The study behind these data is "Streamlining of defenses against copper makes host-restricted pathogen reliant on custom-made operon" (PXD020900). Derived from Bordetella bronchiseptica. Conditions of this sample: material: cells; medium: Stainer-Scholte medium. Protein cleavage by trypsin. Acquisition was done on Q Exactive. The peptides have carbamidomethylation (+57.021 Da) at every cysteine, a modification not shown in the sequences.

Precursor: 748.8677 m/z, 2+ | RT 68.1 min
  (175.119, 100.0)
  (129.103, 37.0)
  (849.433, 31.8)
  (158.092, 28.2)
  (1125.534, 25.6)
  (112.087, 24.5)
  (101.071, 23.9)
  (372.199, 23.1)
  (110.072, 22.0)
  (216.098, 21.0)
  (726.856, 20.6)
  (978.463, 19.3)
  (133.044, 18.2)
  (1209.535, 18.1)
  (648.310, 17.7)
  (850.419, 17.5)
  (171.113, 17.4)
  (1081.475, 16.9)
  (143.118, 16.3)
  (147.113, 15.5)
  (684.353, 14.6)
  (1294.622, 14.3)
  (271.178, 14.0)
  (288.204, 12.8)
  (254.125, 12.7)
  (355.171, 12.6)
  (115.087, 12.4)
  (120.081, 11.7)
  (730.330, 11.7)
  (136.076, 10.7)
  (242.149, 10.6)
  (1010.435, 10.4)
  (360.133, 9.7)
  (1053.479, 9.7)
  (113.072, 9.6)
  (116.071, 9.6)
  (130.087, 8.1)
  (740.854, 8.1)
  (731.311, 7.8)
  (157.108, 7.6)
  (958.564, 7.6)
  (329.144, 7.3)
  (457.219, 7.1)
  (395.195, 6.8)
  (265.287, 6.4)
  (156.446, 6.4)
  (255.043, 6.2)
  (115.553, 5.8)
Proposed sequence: TNRFETTCAQLR
ID confidence: very high, 99%
Not ruled out: none found
Theoretical neutral mass: 1495.7202 Da
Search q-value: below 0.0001
From protein: VI polysaccharide biosynthesis protein VipB/tviC (vipB_2, A0ABR4RJ59)
Protein positions: 2-13
Taxon: Bordetella bronchiseptica
Neutral mass: 1495.721 Da
Assignments: immonium Q (101.07); immonium R-NH3 (112.09); immonium F (120.08); immonium C(cam) (133.04); y(1)-H2O (157.11); y(1)-NH3 (158.09); y(1) (175.12); b(2) (216.10); internal QL (242.15); y(2)-NH3 (271.18); y(2) (288.20); b(3)-NH3 (355.17); internal CAQ (360.13); b(3) (372.20); b(5) (648.31); y(7) (849.43); y(8) (978.46); b(8) (1010.44); a(9) (1053.48); b(9) (1081.48); y(9) (1125.53); b(10) (1209.54)